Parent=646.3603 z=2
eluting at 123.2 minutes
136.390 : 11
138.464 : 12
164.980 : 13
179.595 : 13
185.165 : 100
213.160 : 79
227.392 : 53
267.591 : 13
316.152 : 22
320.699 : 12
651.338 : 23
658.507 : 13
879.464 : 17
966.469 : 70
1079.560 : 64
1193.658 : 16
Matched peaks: {"y5": 651.338, "y8": 966.469, "y9": 1079.560, "b2": 213.160, "a2": 185.165, "internal ISD": 316.152}
Interpretation: VLISDIFEEVK 90%
Mods: none | Molecular formula: C60H98N12O19 | Monoisotopic mass: 1290.7071 Da | Precursor error: -0.8 ppm | Matched intensity: 68% | Bond coverage: 3 of 10 | Taxon: Streptococcus pneumoniae | Observed mass: 1290.706 Da

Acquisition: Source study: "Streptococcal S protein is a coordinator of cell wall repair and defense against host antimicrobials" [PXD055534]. The sample was sourced from Streptococcus pneumoniae D39. Conditions of this sample: strain: D39; material: cell lysate; medium: C+Y medium; time: exponential phase (OD600 0.2); extract: GFP-Trap pull-down. Proteolysis was carried out with trypsin. Instrument | Orbitrap Exploris 480.